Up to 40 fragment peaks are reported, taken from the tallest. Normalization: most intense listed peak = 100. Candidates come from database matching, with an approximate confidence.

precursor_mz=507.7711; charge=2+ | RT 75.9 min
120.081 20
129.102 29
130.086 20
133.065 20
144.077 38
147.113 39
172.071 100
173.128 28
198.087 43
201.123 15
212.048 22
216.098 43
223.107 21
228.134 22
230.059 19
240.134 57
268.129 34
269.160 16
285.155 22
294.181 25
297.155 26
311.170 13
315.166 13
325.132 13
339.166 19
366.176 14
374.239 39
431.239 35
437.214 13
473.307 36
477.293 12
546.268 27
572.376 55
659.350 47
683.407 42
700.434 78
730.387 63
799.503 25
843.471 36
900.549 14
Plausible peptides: {"[Carbamyl]-QLALDHFK": 0.75}
Precursor neutral mass: 1013.528 Da
Peak labels: imm. F (120.081); y(1)-H2O (129.102); y(1)-NH3 (130.086); a(1) (144.077); y(1) (147.113); b(1) (172.071); b(2)-NH3 (268.129); b(2) (285.155); y(2) (294.181); b(3)-NH3 (339.166); int LDH (366.176); y(3) (431.239); int ALDH (437.214); y(4) (546.268); y(5) (659.350); y(6) (730.387); y(7) (843.471)

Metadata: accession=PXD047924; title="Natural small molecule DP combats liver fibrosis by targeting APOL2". Sample organism: Homo sapiens. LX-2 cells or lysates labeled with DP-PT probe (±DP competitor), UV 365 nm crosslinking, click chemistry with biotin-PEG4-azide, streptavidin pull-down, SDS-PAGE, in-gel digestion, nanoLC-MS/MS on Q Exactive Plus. Experimental condition: strain: LX-2; material: hepatic stellate cells (live-cell labeling); comparison: 20 µM DP-PT probe versus 20 µM DP-PT probe plus 100 µM DP. For digestion, trypsin was used. Fragment ions were generated by HCD.